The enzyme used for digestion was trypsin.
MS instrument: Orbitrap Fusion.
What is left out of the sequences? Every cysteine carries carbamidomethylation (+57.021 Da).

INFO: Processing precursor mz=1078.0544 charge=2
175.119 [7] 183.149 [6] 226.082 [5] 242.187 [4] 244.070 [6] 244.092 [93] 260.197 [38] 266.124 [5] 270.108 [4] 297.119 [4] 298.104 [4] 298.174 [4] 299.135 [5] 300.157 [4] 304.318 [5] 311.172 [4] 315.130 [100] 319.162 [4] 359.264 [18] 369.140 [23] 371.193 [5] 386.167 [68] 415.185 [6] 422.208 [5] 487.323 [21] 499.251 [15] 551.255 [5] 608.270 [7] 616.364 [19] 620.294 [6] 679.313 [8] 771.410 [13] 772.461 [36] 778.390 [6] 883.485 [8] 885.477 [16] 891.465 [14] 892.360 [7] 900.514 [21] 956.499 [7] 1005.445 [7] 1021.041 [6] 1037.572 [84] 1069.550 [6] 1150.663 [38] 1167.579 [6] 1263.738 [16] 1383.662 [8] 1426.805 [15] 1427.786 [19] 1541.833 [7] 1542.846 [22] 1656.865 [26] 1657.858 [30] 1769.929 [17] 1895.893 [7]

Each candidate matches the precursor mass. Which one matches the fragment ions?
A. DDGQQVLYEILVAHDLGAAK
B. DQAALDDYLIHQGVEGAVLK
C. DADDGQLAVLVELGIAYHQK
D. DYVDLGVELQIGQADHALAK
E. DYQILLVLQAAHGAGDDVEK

DQAALDDYLIHQGVEGAVLK, candidate B.

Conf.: 99%
Fragment assignments:
226.082,b2-18
242.187,y2-18
244.092,b2
260.197,y2
266.124,HQ internal
297.119,b3-18
298.104,b3-17
300.157,ALD internal
315.130,b3
359.264,y3
369.140,b4-17
371.193,AALD internal
386.167,b4
487.323,y5
499.251,b5
616.364,y6
771.410,y14^2
772.461,y8
883.485,y9-17
885.477,y16^2
892.360,b8
900.514,y9
956.499,y18^2
1005.445,b9
1037.572,y10
1069.550,prec-17^2
1150.663,y11
1263.738,y12
1383.662,b12
1426.805,y13
1541.833,y14
1656.865,y15
1657.858,y15+i
1769.929,y16
1895.893,b18